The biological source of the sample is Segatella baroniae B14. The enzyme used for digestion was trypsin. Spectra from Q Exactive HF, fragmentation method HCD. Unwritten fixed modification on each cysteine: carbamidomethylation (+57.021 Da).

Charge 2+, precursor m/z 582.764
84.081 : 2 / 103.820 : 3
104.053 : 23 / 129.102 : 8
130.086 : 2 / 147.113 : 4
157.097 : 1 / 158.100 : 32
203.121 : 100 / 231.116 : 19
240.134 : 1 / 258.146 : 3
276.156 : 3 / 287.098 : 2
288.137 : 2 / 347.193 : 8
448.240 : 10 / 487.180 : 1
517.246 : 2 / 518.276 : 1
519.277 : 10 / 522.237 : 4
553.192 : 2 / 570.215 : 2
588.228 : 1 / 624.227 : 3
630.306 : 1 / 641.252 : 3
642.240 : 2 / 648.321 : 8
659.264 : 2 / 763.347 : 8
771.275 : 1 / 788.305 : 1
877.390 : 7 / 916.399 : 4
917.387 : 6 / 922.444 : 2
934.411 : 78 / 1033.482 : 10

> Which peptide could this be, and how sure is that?
MVGNDEATAEK (very high, 99%)

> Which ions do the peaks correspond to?
mz,ion
147.113,y1+
276.156,y2+
347.193,y3+
448.240,y4+
519.277,y5+
648.321,y6+
763.347,y7+
877.390,y8+
934.411,y9+
1033.482,y10+
517.246,y10++
231.116,b2+
288.137,b3+
129.102,y1-H2O+
130.086,y1-NH3+
258.146,y2-H2O+
630.306,y6-H2O+
916.399,y9-H2O+
917.387,y9-NH3+
203.121,a2+
157.097,internal VG
287.098,internal GND
84.081,imm(K-NH3)
104.053,imm(M)

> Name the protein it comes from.
Endopeptidase PepO (pepO, D8DW82), residues 206 to 216.